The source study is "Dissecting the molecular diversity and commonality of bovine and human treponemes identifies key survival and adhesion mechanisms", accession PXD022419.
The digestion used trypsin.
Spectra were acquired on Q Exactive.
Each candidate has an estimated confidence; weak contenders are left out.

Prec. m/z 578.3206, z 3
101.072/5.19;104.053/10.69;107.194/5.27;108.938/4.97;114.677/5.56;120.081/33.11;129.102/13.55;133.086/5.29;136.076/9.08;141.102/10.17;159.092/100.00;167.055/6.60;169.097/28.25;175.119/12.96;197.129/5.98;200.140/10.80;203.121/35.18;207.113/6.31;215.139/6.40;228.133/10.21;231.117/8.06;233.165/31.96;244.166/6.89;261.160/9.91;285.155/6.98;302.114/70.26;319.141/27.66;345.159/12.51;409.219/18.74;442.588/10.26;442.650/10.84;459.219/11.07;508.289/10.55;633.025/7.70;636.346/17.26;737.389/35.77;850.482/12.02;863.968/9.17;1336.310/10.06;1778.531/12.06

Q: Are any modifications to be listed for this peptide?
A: None to report.

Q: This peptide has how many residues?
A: Peptide length = 16 residues.

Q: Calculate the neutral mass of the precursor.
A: It is 1731.940 Da, since (m/z − 1.00728) × 3 gives that value.

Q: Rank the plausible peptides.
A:
  MVNLGLSPALTQVAYR: 99%

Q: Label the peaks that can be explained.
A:
101.072 → imm(Q)
104.053 → imm(M)
136.076 → imm(Y)
175.119 → y1
203.121 → a2
231.117 → b2
285.155 → internal NLG
345.159 → b3
409.219 → y3
508.289 → y4
636.346 → y5
737.389 → y6
850.482 → y7

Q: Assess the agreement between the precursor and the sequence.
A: The mass error is +3.3 ppm, as the calculated m/z is 578.3187.

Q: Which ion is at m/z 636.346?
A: m/z 636.346 is due to y5, that is, the last 5 residues (QVAYR), charge 1+.

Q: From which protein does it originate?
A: AbgT transporter (HMPREF9195_01806, A0AA87NP02, Treponema medium), residues 429 to 444 (other genes whose proteins hold it: 1).

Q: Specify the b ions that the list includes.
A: b2 and b3.